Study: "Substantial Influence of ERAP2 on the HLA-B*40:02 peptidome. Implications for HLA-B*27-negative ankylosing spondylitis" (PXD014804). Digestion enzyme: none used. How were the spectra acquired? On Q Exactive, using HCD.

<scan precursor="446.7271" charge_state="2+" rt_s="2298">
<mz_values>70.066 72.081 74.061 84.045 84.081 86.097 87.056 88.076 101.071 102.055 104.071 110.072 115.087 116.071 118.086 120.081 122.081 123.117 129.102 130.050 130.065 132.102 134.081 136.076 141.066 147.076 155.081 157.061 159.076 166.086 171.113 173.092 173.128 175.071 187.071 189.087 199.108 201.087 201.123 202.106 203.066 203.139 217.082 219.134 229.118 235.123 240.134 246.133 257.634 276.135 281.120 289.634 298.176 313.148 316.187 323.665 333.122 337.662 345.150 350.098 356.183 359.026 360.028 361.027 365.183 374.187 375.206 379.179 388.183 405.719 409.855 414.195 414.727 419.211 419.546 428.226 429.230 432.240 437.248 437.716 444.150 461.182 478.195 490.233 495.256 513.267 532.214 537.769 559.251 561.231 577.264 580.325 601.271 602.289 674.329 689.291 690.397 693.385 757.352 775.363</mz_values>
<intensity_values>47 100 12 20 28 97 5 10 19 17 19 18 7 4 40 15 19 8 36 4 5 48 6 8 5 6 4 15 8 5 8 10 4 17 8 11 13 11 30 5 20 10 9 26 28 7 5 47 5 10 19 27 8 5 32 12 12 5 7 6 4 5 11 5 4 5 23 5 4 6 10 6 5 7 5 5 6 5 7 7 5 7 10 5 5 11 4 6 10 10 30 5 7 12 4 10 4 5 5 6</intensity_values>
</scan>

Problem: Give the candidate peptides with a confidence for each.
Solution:
1. SDM(+15.99)KVPTV, probability 99%

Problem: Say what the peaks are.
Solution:
70.066 imm(P)
72.081 imm(V)
74.061 imm(T)
84.081 imm(K-NH3)
118.086 y1
175.071 a2
201.123 y2-H2O
203.066 b2
219.134 y2
298.176 y3-H2O
316.187 y3
337.662 b6++
350.098 b3
375.206 int M(+15.99)KV
379.179 b7-H2O++
388.183 b7++
414.195 b4-CH4SO
414.727 p-CH4SO++
437.716 p-H2O++
478.195 b4
490.233 int DM(+15.99)KV
513.267 b5-CH4SO
559.251 b5-H2O
577.264 b5
757.352 b7-H2O
775.363 b7